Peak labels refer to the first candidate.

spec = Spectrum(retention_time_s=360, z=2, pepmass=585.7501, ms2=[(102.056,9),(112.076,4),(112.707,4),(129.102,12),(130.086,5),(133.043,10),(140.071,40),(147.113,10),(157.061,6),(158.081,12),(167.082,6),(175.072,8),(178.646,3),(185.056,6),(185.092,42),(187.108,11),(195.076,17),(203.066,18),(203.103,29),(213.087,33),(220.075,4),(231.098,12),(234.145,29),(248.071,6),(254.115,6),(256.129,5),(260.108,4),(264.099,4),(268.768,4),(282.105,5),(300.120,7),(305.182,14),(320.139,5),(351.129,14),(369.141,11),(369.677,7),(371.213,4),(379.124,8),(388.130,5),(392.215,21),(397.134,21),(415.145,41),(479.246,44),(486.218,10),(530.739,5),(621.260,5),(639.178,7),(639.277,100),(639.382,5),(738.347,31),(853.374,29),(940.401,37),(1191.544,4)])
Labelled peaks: [(147.113, "y1 +K"), (234.145, "y2 +S"), (305.182, "y3 +A"), (392.215, "y4 +S"), (479.246, "y5 +S"), (639.277, "y6 +C[Carbamidomethyl]"), (320.139, "y6(2+)"), (738.347, "y7 +V"), (369.677, "y7(2+)"), (853.374, "y8 +D"), (940.401, "y9 +S"), (231.098, "b2 +ET"), (129.102, "y1-H2O"), (130.086, "y1-NH3"), (213.087, "b2-H2O"), (300.120, "b3-H2O"), (415.145, "b4-H2O"), (102.056, "a1"), (203.103, "a2"), (157.061, "int. SS-H2O"), (175.072, "int. SS"), (185.056, "int. SD-H2O"), (203.066, "int. SD"), (220.075, "int. C[Carbamidomethyl]S-CO"), (248.071, "int. C[Carbamidomethyl]S"), (260.108, "int. VC[Carbamidomethyl]"), (133.043, "immonium C(cam)")]
Best hit: ETSDVC[Carbamidomethyl]SSASK (99%)
Formula: C44H75N13O22S
Calculated mass: 1169.4870 Da
Share of listed intensity explained: 67%
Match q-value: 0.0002
Order taken from the database: E1-T2

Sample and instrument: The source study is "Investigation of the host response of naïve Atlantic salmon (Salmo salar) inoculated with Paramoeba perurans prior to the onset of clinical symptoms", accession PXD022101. The biological material was derived from Salmo salar. The sample: material: blood serum. Protein cleavage by trypsin. Data were collected with HCD fragmentation on Q Exactive.